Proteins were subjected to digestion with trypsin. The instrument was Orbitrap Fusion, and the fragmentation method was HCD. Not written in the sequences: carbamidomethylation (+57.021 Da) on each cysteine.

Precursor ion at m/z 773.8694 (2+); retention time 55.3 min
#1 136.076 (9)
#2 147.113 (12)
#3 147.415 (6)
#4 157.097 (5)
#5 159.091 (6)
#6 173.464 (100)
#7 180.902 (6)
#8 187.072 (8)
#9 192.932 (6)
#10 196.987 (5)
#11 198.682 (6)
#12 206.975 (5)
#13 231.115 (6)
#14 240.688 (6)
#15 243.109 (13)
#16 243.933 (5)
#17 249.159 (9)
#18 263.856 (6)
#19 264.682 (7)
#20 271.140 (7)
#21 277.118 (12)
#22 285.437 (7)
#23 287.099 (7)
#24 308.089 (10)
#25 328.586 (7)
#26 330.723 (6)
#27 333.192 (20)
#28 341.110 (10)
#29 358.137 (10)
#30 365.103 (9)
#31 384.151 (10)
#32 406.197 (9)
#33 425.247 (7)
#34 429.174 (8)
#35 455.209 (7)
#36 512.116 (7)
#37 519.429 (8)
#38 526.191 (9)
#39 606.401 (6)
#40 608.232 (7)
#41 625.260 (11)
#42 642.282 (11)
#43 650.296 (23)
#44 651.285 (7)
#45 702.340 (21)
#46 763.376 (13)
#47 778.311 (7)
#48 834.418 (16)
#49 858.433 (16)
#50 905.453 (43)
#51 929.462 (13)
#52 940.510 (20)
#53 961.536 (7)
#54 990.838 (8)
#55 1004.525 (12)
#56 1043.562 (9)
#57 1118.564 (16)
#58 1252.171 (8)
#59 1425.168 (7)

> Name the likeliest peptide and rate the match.
#1 AGNDANVAALGEMWK, probability 99%

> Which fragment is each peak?
147.113 -> y1+ | 159.091 -> Imm-W | 243.109 -> b3+ | 287.099 -> internal GND | 333.192 -> y2+ | 341.110 -> b4-NH3+ | 358.137 -> b4+ | 429.174 -> b5+ | 526.191 -> b6-NH3+ | 625.260 -> b7-NH3+ | 642.282 -> b7+ | 650.296 -> y5+ | 763.376 -> y6+ | 834.418 -> y7+ | 905.453 -> y8+ | 1004.525 -> y9+ | 1118.564 -> y10+